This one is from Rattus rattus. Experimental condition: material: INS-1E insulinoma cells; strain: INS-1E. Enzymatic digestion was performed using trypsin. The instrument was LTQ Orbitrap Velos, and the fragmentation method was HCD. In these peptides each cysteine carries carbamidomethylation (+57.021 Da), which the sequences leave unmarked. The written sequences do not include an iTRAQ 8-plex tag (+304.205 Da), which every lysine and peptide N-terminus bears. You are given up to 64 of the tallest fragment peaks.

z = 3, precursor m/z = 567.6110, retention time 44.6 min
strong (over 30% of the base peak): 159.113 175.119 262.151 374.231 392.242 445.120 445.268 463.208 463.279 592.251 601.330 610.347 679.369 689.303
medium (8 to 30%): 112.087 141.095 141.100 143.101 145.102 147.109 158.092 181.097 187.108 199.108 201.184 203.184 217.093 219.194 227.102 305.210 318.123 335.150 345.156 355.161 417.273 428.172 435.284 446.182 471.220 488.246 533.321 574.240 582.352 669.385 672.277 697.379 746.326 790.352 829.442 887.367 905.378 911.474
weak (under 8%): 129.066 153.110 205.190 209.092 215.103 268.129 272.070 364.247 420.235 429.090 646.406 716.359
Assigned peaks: y1 +R at 175.119, y2 +C at 335.150, y3 +Q at 463.208, y4 +E at 592.251, y5 +P at 689.303, y5 2+ at 345.156, y6 +T at 790.352, y7 +D at 905.378, b1 +S at 392.242, b2 +A at 463.279, b3 +F at 610.347, b4 +S at 697.379, b6 +VD at 911.474, y1-NH3 at 158.092, y2-NH3 at 318.123, y3-NH3 at 446.182, y4-H2O at 574.240, y5-NH3 at 672.277, y7-H2O at 887.367, b2-H2O at 445.268, b4-H2O at 679.369, a1 at 364.247, a2 at 435.284, a3 at 582.352, a4 at 669.385, SV-CO internal at 159.113, TP-H2O internal at 181.097, SV internal at 187.108, TP internal at 199.108, PE-H2O internal at 209.092, VD internal at 215.103, PE internal at 227.102, PEQ internal at 355.161, immonium R-NH3 at 112.087, cleaved tag at 305.210
Sequence: SAFSVDTPEQCR 0.99
Modified residues: only the fixed ones
Monoisotopic mass: 1699.8142 Da
Error: -1.8 ppm
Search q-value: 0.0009
Protein: Gem-associated protein 5 (Gemin5, D3ZGD0)
Protein positions: 1166-1177
Neutral mass: 1699.811 Da
Order not shown by the fragments: none